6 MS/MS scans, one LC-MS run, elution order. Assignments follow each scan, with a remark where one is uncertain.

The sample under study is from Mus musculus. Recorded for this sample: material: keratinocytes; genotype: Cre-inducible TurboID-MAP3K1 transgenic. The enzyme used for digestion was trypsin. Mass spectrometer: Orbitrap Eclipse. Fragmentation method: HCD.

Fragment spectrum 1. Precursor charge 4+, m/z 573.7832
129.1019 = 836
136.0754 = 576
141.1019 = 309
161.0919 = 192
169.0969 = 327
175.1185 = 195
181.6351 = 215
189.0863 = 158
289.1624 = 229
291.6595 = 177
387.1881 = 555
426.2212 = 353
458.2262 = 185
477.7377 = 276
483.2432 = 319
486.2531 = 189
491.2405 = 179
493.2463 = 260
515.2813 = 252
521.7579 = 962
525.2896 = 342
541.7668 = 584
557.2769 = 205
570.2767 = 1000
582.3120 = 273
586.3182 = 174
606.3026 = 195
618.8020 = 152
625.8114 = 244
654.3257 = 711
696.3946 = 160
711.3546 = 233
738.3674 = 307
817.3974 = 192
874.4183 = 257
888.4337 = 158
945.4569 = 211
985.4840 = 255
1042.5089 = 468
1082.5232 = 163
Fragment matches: no assignments
Candidate peptides: unknown

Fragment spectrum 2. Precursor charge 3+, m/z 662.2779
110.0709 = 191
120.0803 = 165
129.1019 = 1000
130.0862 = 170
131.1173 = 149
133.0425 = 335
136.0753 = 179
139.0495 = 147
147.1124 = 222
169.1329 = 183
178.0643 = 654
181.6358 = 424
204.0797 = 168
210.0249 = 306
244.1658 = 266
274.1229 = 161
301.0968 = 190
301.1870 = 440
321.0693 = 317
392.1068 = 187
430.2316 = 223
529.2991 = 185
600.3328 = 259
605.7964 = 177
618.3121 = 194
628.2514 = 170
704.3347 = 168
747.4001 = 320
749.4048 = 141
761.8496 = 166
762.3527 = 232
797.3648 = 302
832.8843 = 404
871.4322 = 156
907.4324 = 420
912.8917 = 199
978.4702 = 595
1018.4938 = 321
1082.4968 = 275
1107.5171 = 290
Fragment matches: 147.1124 y1 | 244.1658 y2 | 301.1870 y3 | 430.2316 y4 | 529.2991 y5 | 600.3328 y6 | 747.4001 y7 | 907.4324 y8 | 978.4702 y9 | 1107.5171 y10 | 618.3121 y11 2+ | 704.3347 y12 2+ | 761.8496 y13 2+ | 797.3648 y14 2+ | 832.8843 y15 2+ | 912.8917 y16 2+ | 321.0693 b2 | 392.1068 b3 | 129.1019 y1-H2O | 130.0862 y1-NH3 | 133.0425 a1 | 120.0803 imm. F | 762.3527 y13 2+ isotope
Candidate peptides:
* C[+57.0215]C[+57.0215]AADD[+57.0215]KEAC[+57.0215]FAVEGPK 70%
* C[+57.0215]C[+57.0215]AAD[+57.0215]DKEAC[+57.0215]FAVEGPK 10%
* C[+57.0215]C[+57.0215]AADDK[+57.0215]EAC[+57.0215]FAVEGPK 10%
The doubt is over which residue is modified.
Source protein: Albumin (ALB, P02769) | Residues: 581-597

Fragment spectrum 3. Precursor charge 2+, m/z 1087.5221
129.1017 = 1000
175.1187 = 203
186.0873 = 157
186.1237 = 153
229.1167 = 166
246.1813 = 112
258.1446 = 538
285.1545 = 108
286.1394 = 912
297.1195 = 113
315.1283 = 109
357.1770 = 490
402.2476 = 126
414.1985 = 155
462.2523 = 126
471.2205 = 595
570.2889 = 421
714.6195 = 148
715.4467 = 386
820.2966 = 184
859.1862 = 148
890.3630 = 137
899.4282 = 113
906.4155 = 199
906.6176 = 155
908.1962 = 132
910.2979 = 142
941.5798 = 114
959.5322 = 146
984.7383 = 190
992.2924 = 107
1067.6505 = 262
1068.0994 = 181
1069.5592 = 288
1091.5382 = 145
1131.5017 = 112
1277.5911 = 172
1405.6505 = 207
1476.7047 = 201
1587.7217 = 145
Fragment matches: 246.1813 y2 | 462.2523 y4 | 906.4155 y7 | 1091.5382 y9 | 1277.5911 y11 | 1405.6505 y13 | 1476.7047 y14 | 286.1394 b2 | 357.1770 b3 | 471.2205 b4 | 570.2889 b5 | 1587.7217 y15-NH3 | 129.1017 a1 | 258.1446 a2 | 186.0873 int(AN) | 186.1237 int(GK) | 229.1167 int(EV) | 285.1545 int(ANV) | 297.1195 int(EAN-H2O) | 315.1283 int(EAN) | 414.1985 int(EANV)
Candidate peptides:
* [+57.0215]-VEANVQAGAGEGKWEESEVK 70%
* VE[+57.0215]ANVQAGAGEGKWEESEVK 5%
* another sequence or form 25%
The doubt is over which residue is modified.

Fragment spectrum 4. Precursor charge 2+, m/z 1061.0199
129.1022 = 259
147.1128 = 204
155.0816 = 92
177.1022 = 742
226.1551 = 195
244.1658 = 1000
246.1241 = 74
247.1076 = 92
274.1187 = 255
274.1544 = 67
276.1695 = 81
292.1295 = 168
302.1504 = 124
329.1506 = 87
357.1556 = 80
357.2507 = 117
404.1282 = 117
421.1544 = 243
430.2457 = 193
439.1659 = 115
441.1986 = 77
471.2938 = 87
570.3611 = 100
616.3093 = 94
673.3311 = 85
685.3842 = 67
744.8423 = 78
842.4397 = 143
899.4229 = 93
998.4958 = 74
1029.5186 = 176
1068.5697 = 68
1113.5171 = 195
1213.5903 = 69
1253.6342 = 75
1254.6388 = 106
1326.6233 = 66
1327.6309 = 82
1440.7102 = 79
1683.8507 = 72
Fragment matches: 147.1128 y1 | 244.1658 y2 | 357.2507 y3 | 471.2938 y4 | 570.3611 y5 | 685.3842 y6 | 1253.6342 y12 | 292.1295 b2 | 439.1659 b3 | 129.1022 y1-H2O | 226.1551 y2-H2O | 274.1187 b2-H2O | 421.1544 b3-H2O | 177.1022 a1 | 155.0816 int(PG) | 276.1695 int(FK) | 302.1504 int(PGF) | 430.2457 int(PGFK) | 441.1986 int(PEVD) | 616.3093 int(PGFKGE) | 1254.6388 y12 isotope
Candidate peptides:
* [+57.0215]-FSM[+15.9949]PGFKGEGPEVDVNLPK 75%
* another sequence or form 25%

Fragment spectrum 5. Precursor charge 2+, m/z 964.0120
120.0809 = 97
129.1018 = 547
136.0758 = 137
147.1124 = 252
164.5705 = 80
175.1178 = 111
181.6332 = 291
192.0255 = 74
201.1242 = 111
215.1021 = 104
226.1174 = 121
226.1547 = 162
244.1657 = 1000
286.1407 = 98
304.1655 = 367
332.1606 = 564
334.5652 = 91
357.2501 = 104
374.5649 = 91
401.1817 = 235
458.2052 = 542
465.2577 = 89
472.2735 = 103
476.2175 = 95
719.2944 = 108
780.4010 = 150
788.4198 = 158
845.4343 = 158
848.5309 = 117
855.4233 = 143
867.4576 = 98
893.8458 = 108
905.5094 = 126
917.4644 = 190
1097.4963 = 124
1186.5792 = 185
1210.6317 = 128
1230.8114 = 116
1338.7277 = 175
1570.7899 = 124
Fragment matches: 147.1124 y1 | 244.1657 y2 | 357.2501 y3 | 472.2735 y4 | 1210.6317 y12 | 1338.7277 y13 | 332.1606 b3 | 476.2175 b5 | 788.4198 b8 | 917.4644 b9 | 1186.5792 b12 | 1570.7899 b16 | 129.1018 y1-H2O | 226.1547 y2-H2O | 401.1817 b4-H2O | 458.2052 b5-H2O | 304.1655 a3 | 215.1021 int(DV) | 286.1407 int(DVA) | 120.0809 imm. F
Candidate peptides:
* [+27.9949]-FGVSGIKAEGPDVAVDLPK 70%
* FGVS[+27.9949]GIKAEGPDVAVDLPK 15%
* another sequence or form 15%
The doubt is over which residue is modified.
Source protein: AHNAK nucleoprotein (Ahnak, E9Q616) | Residues: 3210-3228

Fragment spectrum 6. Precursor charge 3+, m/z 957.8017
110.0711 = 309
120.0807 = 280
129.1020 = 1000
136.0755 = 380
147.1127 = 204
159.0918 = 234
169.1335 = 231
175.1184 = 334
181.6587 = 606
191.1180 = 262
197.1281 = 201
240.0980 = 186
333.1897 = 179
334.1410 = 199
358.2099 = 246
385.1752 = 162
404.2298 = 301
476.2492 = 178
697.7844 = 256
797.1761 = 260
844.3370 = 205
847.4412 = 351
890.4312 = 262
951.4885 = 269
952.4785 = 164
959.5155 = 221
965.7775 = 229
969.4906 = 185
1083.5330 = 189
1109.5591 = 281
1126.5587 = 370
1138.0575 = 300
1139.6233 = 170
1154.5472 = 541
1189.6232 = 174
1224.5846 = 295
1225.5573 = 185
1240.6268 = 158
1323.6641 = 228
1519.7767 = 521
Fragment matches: 147.1127 y1 | 333.1897 y2 | 404.2298 y3 | 847.4412 y7 | 1189.6232 y11 | 1154.5472 b10 | 129.1020 y1-H2O | 136.0755 imm. Y | 159.0918 imm. W
Candidate peptides:
* [+27.9949]-YVLTGRYDSAPATDGSGTALGWTVAWK 10%
* YVLTGRYDS[+27.9949]APATDGSGTALGWTVAWK 10%
* YVLTGRYDSAPATDGS[+27.9949]GTALGWTVAWK 5%
* YVLT[+27.9949]GRYDSAPATDGSGTALGWTVAWK 5%
* another sequence or form 70%
The doubt is over which residue is modified.